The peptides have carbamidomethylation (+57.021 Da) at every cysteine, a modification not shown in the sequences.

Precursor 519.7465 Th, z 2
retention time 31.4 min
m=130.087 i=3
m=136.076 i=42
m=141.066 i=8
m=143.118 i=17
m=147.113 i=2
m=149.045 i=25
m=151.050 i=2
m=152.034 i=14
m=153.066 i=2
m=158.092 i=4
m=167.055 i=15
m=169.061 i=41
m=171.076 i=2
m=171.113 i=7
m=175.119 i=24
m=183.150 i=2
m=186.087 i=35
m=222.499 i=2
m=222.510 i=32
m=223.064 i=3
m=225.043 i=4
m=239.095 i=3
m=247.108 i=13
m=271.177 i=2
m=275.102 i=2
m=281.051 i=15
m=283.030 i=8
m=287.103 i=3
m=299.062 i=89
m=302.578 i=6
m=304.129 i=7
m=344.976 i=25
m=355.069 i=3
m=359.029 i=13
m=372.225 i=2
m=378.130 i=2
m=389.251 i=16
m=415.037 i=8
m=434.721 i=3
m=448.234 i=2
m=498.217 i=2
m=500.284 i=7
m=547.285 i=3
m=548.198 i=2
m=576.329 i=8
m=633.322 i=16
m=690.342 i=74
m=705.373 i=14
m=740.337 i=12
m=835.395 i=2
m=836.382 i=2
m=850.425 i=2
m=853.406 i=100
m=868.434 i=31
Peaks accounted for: 136.076 is imm Y, 158.092 is a2, 169.061 is b2-NH3, 175.119 is y1, 186.087 is b2, 271.177 is y2-NH3, 372.225 is y3-NH3, 389.251 is y3, 500.284 is y4-H2O, 633.322 is y5, 690.342 is y6, 835.395 is y7-H2O, 836.382 is y7-NH3, 853.406 is y7
Interpretation: GQYGDETIR [almost certain, 99%]
Elemental formula: C43H67N13O17
Intensity explained: 47%
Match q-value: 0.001
From protein: Mitochondrial glycoprotein (KK1_012812, A0A151THQ5)
Protein positions: 110-118
Organism: Cajanus cajan
Order not shown by the fragments: G1-Q2, D5-E6, T7-I8

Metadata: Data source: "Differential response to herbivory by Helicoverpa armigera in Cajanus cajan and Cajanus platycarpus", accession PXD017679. The sample was obtained from Cajanus cajan. Sample conditions: material: leaf. The peptides result from digestion with trypsin. The spectra were recorded on Q Exactive HF.